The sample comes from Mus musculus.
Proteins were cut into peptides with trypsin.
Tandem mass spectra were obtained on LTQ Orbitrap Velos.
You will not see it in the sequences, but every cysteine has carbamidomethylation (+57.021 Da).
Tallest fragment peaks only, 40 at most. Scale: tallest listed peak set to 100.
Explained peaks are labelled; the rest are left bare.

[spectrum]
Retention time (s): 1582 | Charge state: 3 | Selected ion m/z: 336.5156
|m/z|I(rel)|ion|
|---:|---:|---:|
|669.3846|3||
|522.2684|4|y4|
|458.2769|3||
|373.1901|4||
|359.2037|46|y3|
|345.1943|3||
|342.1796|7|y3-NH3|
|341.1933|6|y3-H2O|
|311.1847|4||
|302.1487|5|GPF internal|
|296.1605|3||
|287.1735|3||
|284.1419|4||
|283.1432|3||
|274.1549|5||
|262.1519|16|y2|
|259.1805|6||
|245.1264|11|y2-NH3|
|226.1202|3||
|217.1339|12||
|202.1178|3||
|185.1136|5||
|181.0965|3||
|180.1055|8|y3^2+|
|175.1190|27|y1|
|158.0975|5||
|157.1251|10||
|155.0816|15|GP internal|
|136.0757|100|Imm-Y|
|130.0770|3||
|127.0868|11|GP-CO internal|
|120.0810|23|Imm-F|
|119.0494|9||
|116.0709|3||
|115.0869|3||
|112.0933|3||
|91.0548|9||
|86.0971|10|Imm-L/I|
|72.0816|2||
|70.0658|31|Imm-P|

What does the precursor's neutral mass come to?
That works out to 1006.525 Da: (m/z − 1.00728) × 3.

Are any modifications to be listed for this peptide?
No modifications to list.

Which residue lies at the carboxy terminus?
Arginine, i.e. R.

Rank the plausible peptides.
ALGPFYPSR
Probability correct: 99%

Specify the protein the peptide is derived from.
Alpha-crystallin A chain (Cryaa, P24622), residues 13 to 21.

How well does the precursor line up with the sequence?
The computed m/z is 336.5151; the error is therefore +1.3 ppm.

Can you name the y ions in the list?
y1, y2, y3 and y4.

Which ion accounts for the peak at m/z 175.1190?
The annotation at m/z 175.1190 is y1, which stands for the last residue (R), charge 1+.